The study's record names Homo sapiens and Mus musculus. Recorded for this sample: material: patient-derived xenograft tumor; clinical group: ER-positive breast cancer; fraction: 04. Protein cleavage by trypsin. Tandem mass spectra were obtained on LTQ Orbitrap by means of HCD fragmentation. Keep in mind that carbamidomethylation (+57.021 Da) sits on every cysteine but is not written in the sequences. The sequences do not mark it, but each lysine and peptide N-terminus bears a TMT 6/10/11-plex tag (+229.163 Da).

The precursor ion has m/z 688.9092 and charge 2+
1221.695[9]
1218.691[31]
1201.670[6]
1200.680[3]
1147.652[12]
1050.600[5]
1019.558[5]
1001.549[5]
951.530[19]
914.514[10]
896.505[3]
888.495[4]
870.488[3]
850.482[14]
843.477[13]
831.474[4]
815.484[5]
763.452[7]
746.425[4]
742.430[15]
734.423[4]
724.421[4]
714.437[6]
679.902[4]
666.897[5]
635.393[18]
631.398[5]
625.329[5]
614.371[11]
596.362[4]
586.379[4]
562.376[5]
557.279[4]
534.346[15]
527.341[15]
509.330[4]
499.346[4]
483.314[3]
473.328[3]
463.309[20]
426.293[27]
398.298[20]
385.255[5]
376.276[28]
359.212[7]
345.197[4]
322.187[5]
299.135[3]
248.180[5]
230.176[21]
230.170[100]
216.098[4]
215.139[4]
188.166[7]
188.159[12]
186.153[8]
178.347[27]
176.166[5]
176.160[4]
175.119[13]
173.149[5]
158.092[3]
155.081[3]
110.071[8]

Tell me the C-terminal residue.
Lysine (K)

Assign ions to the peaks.
y(1) +K 376.276
y(2) +S 463.309
y(3) +A 534.346
y(4) +T 635.393
y(5) +Q 763.452
y(6) +S 850.482
y(7) +T 951.530
y(8) +V 1050.600
b(2) +PV 426.293
b(3) +T 527.341
b(4) +S 614.371
b(5) +Q 742.430
b(6) +T 843.477
b(7) +A 914.514
b(8) +S 1001.549
y(5)-NH3 746.425
b(3)-H2O 509.330
b(4)-H2O 596.362
b(5)-H2O 724.421
b(7)-H2O 896.505
a(2) 398.298
a(3) 499.346
a(4) 586.379
a(5) 714.437
a(6) 815.484
p-H2O++ 679.902
SQ internal 216.098
tag ion 230.170

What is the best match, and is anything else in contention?
1. PVTSQTASK, probability 99%